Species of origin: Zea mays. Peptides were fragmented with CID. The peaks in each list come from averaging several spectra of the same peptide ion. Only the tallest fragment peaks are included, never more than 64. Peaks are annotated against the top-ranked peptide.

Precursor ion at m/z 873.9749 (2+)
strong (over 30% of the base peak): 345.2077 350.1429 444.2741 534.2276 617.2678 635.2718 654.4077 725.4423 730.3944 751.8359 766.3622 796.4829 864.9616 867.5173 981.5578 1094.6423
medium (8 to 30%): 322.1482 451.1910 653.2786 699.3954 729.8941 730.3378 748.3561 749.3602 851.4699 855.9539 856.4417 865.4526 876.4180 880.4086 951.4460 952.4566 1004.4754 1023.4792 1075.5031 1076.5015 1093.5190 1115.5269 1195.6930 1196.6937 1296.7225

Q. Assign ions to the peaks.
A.
322.1482 a2
345.2077 y3
350.1429 b2
444.2741 y4
451.1910 b3
534.2276 b4-H2O
635.2718 b5-H2O
653.2786 b5
654.4077 y6
699.3954 y14²⁺
725.4423 y7
748.3561 b6-H2O
766.3622 b6
796.4829 y8
864.9616 precursor-H2O²⁺
865.4526 precursor-NH3²⁺
867.5173 y9
880.4086 b7
951.4460 b8
981.5578 y10
1004.4754 b9-H2O
1075.5031 b10-H2O
1076.5015 b10-NH3
1093.5190 b10
1094.6423 y11
1195.6930 y12
1196.6937 y12+i
1296.7225 y13

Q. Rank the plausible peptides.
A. YWTTTLNAAAPLVPTK, high, 99%

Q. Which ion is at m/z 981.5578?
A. m/z 981.5578 = y10; the last 10 residues (NAAAPLVPTK), charge 1+.

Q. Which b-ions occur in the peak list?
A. b2, b3, b5, b6, b7, b8 and b10.

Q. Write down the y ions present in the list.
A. y3, y4, y6, y7, y8, y9, y10, y11, y12, y13 and y14.